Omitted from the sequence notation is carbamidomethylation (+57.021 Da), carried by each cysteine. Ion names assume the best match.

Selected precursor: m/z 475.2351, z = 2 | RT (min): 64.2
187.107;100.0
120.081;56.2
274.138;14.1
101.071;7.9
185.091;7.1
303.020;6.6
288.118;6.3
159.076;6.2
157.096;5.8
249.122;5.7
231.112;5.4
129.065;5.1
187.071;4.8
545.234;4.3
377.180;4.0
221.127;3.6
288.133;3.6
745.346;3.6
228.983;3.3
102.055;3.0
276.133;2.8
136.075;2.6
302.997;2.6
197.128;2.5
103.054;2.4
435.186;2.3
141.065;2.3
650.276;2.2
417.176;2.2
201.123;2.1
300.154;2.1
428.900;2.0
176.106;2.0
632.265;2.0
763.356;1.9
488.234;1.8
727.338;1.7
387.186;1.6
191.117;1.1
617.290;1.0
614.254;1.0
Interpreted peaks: 101.071: a2, 102.055: Imm-E, 120.081: Imm-F, 129.065: b2, 141.065: internal TG-H2O, 157.096: internal SP-CO, 159.076: internal TG, 185.091: internal SP, 187.071: internal GE, 187.107: y2, 201.123: internal IS, 221.127: internal FT-CO, 231.112: internal FT-H2O, 249.122: internal FT, 274.138: y3, 276.133: b3, 288.118: internal TGE, 300.154: internal GEI, 377.180: b4, 387.186: internal GEIS, 435.186: internal FTGE, 545.234: b6-H2O, 745.346: b8-H2O, 763.356: b8
Sequence: GAFTGEISPA (prob. 0.99)
Elemental formula: C42H64N10O15 | Mass error: +0.4 ppm | Share of listed intensity explained: 86% | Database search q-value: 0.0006 | Source protein: Triosephosphate isomerase (bma-tpi-1, A0A0J9YA50) | Precursor neutral mass: 948.456 Da | Cleavage: one end was not made by the enzyme

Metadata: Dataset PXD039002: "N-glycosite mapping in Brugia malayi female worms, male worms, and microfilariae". Taxon: Brugia malayi. The sample: material: whole worms; time: adult female; treatment: PNGase F deglycosylation in 18O water; extract: total tryptic peptides (no enrichment). Peptides were generated by digestion with trypsin. Fragmentation: HCD; instrument: Q Exactive.